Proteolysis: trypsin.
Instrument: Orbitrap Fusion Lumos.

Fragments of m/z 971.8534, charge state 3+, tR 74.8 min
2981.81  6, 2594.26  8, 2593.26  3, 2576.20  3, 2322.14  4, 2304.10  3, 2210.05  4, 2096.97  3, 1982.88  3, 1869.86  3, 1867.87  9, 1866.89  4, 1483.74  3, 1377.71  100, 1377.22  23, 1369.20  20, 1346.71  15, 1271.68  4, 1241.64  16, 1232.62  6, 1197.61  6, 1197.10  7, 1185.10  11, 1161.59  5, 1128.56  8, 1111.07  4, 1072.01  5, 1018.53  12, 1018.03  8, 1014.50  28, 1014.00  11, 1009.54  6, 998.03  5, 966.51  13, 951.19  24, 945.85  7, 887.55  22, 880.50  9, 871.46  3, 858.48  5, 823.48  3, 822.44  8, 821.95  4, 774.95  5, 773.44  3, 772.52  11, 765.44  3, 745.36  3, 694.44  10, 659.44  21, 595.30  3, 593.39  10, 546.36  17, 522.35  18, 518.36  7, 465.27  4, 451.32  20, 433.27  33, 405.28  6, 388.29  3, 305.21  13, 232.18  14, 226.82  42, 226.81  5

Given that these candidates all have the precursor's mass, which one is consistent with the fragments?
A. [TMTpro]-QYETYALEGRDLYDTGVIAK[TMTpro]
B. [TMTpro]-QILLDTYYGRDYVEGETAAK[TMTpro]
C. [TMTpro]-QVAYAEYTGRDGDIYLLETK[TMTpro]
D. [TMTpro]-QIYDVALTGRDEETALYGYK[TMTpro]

(B)

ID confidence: 99%
Marked peaks:
* 305.21 = intact tag
* 405.28 = a(1)
* 433.27 = b(1)
* 451.32 = y(1)
* 518.36 = a(2)
* 522.35 = y(2)
* 546.36 = b(2)
* 593.39 = y(3)
* 659.44 = b(3)
* 694.44 = y(4)
* 772.52 = b(4)
* 821.95 = b(11)^2+
* 822.44 = b(11)^2+ isotope
* 823.48 = y(5)
* 880.50 = y(6)
* 887.55 = b(5)
* 1009.54 = y(7)
* 1014.00 = y(15)^2+
* 1232.62 = y(19)-NH3^2+
* 1271.68 = y(9)